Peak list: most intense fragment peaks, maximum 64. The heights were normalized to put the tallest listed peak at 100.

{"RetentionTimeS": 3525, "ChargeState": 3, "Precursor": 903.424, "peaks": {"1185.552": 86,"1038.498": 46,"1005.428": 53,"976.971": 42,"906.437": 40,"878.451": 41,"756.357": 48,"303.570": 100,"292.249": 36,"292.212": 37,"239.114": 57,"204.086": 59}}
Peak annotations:
239.114: b2
756.357: b7
906.437: b9-18
1038.498: b10
1185.552: y10
Interpretation: HTSPVFSPANPDSSVEDC[Propionamide]LAHLGEK
Match probability: 60%
Measured neutral mass: 2707.250 Da

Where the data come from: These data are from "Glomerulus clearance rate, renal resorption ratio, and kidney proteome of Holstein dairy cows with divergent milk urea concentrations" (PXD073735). The sample was obtained from Bos taurus. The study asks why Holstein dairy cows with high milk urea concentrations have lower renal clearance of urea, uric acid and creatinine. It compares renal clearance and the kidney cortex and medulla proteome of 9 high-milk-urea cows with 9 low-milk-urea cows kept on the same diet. Proteins were proteolysed with trypsin. Instrument | Q Exactive HF.